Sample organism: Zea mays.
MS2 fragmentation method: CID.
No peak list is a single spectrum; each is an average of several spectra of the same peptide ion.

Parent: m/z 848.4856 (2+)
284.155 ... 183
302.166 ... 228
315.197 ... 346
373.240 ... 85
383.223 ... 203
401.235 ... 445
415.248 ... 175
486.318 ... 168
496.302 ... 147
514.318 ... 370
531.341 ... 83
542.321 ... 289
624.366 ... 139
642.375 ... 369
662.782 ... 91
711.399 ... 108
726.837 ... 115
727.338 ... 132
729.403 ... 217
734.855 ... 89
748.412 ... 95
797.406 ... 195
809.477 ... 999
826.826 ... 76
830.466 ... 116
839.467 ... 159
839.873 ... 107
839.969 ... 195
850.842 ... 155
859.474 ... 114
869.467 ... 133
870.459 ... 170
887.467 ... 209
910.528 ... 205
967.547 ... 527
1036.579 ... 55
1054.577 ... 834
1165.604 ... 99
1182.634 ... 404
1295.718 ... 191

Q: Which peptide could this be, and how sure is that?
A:
- VTTVLQSGTPGIGGLPAK: 0.99

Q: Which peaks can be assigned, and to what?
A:
ion	m/z
y9	809.477
y12	1054.577
y11	967.547
b4	401.235
y13	1182.634
b5	514.318
b6	642.375
y3	315.197
y6	542.321
b3	302.166
b7	729.403
b9	887.467
y10	910.528
b4-H2O	383.223
precursor-NH3 2+	839.969
y14	1295.718
b3-H2O	284.155
int. TTVL	415.248
a5	486.318
precursor-H2O 2+	839.467
b5-H2O	496.302
b6-H2O	624.366
b9-H2O	869.467
a9	859.474
b7-H2O	711.399
y13-NH3	1165.604
y16 2+	748.412
a4	373.240
y12-H2O	1036.579

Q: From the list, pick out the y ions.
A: y3, y6, y9, y10, y11, y12, y13, y14 and y16.

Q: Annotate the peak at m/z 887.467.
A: Identity of m/z 887.467: b9 - the first 9 residues (VTTVLQSGT), charge 1+.

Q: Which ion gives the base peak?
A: What appears at m/z 809.477 is y9, namely the last 9 residues (PGIGGLPAK), charge 1+.

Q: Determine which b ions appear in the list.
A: b3, b4, b5, b6, b7 and b9.